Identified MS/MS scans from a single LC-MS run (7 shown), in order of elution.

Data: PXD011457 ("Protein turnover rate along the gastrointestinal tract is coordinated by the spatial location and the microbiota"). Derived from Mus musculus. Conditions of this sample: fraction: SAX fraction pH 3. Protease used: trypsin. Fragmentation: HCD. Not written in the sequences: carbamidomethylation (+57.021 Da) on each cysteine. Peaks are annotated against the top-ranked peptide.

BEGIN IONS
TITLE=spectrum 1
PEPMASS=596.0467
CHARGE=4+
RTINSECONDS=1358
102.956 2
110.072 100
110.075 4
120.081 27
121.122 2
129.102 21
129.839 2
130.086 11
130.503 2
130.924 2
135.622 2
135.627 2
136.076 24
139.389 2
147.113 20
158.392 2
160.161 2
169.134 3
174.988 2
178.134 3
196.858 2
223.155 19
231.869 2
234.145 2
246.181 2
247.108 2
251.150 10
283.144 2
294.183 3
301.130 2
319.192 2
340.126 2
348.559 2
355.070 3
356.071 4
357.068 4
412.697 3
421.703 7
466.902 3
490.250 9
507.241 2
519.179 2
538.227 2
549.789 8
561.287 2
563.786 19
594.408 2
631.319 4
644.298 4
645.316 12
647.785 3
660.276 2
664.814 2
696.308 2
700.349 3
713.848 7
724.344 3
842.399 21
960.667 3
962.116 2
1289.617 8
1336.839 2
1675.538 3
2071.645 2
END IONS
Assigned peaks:
mz,ion
147.113,y1
234.145,y2
507.241,y5
644.298,y6
842.399,y8
421.703,y8(2+)
251.150,b2
490.250,b8(2+)
563.786,b9(2+)
1289.617,b10
645.316,b10(2+)
713.848,b11(2+)
129.102,y1-H2O
130.086,y1-NH3
412.697,y8-H2O(2+)
223.155,a2
301.130,int(YH)
340.126,int(HSD)
538.227,int(PTHSD)
110.072,imm(H)
120.081,imm(F)
136.076,imm(Y)
Best hit: HIVERNTEFYHIPTHSDASK
Probability: 99%

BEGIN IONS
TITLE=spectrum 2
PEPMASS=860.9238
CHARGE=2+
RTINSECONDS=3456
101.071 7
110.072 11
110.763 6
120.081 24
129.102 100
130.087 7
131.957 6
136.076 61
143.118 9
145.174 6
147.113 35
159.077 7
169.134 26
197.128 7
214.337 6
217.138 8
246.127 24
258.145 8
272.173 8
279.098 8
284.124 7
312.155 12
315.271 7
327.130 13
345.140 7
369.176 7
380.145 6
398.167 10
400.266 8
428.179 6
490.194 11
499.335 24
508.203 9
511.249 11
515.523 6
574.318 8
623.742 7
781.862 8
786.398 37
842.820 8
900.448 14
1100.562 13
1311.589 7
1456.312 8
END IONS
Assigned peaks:
mz,ion
147.113,y1
574.318,y5
786.398,y7
900.448,y8
1100.562,y10
159.077,b2
508.203,b5
129.102,y1-H2O
130.087,y1-NH3
258.145,y2-H2O
490.194,b5-H2O
327.130,int(NPD)
380.145,int(TYD)
398.167,int(PDNA)
511.249,int(PDNAI)
136.076,imm(Y)
Best hit: GTYDAISLNPDNAIEK
Probability: 90%

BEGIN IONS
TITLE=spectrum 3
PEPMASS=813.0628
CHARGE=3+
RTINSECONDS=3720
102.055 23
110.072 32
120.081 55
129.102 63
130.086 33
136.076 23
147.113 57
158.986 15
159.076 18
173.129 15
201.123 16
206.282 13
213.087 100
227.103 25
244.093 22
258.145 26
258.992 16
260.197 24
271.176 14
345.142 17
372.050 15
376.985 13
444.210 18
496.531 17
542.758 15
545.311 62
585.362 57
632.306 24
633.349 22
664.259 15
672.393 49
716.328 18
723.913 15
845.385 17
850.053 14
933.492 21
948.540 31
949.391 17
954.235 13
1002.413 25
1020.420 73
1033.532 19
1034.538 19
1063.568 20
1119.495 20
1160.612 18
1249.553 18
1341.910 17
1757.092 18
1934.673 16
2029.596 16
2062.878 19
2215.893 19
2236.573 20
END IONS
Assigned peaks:
mz,ion
147.113,y1
260.197,y2
585.362,y5
672.393,y6
948.540,y8
1063.568,y9
1160.612,y10
949.391,b8
1020.420,b9
1119.495,b10
129.102,y1-H2O
130.086,y1-NH3
1002.413,b9-H2O
102.055,a1
159.076,a2
258.145,int(VGT)
136.076,imm(Y)
Best hit: EGMVRCDTAVGTPDYISPEVLK
Probability: 90%

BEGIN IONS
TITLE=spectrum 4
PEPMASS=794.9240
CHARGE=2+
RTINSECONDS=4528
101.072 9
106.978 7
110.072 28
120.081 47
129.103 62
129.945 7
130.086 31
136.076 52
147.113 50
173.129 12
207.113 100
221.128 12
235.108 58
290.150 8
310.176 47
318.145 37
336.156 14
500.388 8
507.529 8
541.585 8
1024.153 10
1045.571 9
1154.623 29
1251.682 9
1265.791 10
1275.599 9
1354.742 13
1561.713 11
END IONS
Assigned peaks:
mz,ion
147.113,y1
310.176,y2
1154.623,y9
1354.742,y11
235.108,b2
336.156,b3
129.103,y1-H2O
130.086,y1-NH3
318.145,b3-H2O
207.113,a2
120.081,imm(F)
136.076,imm(Y)
Best hit: SFTVTELRTMIYK
Probability: 90%

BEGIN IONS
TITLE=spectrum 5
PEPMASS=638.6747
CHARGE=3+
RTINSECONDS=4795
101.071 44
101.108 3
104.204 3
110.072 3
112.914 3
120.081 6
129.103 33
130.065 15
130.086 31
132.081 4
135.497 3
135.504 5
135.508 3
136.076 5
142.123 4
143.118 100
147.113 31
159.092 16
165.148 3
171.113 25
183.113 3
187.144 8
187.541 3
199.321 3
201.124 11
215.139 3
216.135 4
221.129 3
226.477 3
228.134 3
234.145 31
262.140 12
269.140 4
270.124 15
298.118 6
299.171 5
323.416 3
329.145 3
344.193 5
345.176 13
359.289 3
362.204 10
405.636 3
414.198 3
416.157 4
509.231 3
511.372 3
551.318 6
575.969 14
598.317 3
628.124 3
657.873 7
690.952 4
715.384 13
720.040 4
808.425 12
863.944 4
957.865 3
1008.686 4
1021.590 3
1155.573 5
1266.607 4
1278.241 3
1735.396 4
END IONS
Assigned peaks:
mz,ion
147.113,y1
234.145,y2
362.204,y3
551.318,y9(2+)
657.873,y11(2+)
715.384,y12(2+)
808.425,y13(2+)
171.113,b2
299.171,b3
129.103,y1-H2O
130.086,y1-NH3
216.135,y2-H2O
344.193,y3-H2O
345.176,y3-NH3
863.944,y14-NH3(2+)
143.118,a2
228.134,int(VQ)
329.145,int(DNV)
416.157,int(WDN)
101.071,imm(Q)
101.108,imm(K)
159.092,imm(W)
Best hit: GLQWDNVLRLEEVQSK
Probability: 99%

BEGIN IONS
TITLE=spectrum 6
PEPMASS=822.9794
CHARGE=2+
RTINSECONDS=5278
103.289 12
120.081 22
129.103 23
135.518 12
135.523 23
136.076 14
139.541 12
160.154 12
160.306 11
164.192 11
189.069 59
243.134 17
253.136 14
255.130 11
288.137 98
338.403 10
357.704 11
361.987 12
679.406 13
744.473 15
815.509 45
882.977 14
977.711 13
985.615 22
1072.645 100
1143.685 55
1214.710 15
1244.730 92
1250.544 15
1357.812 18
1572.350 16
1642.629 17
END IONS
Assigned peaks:
mz,ion
744.473,y7
815.509,y8
985.615,y10
1072.645,y11
1143.685,y12
1244.730,y13
1357.812,y14
679.406,y14(2+)
189.069,b2
288.137,b3
129.103,y1-H2O
Best hit: MGVITASGLAGLLSARK
Probability: 99%

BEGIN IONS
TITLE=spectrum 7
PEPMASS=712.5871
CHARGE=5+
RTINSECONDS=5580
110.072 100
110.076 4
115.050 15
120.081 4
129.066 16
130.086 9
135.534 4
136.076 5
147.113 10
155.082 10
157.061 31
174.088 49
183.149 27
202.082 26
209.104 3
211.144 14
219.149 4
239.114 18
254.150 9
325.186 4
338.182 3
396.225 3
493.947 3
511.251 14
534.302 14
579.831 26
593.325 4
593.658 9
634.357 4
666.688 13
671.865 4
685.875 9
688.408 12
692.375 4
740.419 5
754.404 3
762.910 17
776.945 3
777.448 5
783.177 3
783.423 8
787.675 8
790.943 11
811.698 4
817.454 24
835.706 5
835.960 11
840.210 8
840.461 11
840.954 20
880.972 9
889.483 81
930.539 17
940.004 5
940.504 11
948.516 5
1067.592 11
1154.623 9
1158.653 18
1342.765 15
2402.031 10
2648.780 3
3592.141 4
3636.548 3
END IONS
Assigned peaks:
mz,ion
147.113,y1
688.408,y6
817.454,y7
930.539,y8
1067.592,y9
534.302,y9(2+)
1154.623,y10
634.357,y11(2+)
762.910,y14(2+)
889.483,y17(2+)
593.325,y17(3+)
202.082,b2
840.954,b15(2+)
940.004,b17(2+)
130.086,y1-NH3
754.404,y14-NH3(2+)
880.972,y17-NH3(2+)
174.088,a2
155.082,int(PG)
183.149,int(PL-CO)
209.104,int(AH)
211.144,int(PL)
239.114,int(HT)
254.150,int(PGV)
325.186,int(PGVA)
338.182,int(LSH)
396.225,int(PGVAA)
511.251,int(PGVAAD)
110.072,imm(H)
136.076,imm(Y)
593.658,y17(3+)+i
940.504,b17(2+)+i
Best hit: NSPLVSRLTLYDIAHTPGVAADLSHIETRANVK
Probability: 90%